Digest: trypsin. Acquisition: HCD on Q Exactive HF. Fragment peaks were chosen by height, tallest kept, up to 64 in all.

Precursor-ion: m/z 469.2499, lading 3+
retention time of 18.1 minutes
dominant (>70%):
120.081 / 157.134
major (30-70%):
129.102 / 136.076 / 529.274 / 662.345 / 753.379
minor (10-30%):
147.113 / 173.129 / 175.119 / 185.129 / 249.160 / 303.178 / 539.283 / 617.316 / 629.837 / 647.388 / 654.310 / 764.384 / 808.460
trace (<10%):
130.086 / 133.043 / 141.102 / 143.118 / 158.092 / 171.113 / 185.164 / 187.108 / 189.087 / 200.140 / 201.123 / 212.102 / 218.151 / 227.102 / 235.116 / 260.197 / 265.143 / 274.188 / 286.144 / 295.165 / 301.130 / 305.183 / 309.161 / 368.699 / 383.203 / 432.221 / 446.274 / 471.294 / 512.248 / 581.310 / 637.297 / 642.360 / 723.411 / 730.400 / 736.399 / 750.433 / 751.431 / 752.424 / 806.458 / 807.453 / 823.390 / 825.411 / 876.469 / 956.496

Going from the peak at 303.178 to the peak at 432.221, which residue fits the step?
A gap of 129.043 fits glutamate (E), residue mass 129.043.

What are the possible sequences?
1. FPERPHLPEQR, very strong

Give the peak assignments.
Imm-F = 120.081, y(1)-NH3 = 158.092, y(1) = 175.119, y(4)²⁺ = 265.143, y(2) = 303.178, internal-PER = 383.203, y(3) = 432.221, y(4)-NH3 = 512.248, y(4) = 529.274, y(9)²⁺ = 581.310, internal-PERPH = 617.316, y(10)²⁺ = 629.837, y(5) = 642.360, internal-PERPHL = 730.400, b(6) = 764.384, y(7) = 876.469

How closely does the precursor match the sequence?
Since the calculated m/z is 469.2494, the error works out to +1.2 ppm.

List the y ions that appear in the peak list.
y1, y2, y3, y4, y5, y7, y9 and y10.

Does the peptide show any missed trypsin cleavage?
It has none.

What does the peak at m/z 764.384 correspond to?
Peak m/z 764.384 -> b(6): the first 6 residues (FPERPH), charge 1+.